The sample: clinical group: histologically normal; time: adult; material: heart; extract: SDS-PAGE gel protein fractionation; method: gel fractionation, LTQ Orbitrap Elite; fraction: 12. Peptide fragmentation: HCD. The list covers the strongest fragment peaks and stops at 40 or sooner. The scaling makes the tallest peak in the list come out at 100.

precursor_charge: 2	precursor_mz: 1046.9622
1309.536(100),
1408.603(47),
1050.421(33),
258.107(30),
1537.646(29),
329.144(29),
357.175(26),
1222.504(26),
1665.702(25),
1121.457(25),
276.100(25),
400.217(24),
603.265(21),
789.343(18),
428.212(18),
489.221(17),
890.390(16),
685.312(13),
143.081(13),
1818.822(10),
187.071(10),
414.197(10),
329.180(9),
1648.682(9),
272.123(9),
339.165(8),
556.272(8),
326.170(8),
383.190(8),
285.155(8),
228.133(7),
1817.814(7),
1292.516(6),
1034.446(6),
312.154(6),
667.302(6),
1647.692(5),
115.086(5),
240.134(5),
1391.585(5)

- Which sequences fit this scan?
  AAEGVQEVSTAC[+57.0215]TWNGRPC[+57.0215]
How sure: 0.99

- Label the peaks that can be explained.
  115.086 a2, 143.081 b2, 187.071 int EG, 228.133 int VQ, 258.107 int QE, 272.123 b3, 276.100 y2, 285.155 int GVQ, 329.144 b4, 339.165 int VQE-H2O, 357.175 int VQE, 400.217 a5, 414.197 int EGVQ, 428.212 b5, 489.221 y4, 556.272 b6, 603.265 y5, 667.302 b7-H2O, 685.312 b7, 789.343 y6, 890.390 y7, 1050.421 y8, 1121.457 y9, 1222.504 y10, 1292.516 y11-NH3, 1309.536 y11, 1391.585 y12-NH3, 1408.603 y12, 1537.646 y13, 1647.692 y14-H2O, 1648.682 y14-NH3, 1665.702 y14, 1817.814 b17, 1818.822 b17 M+1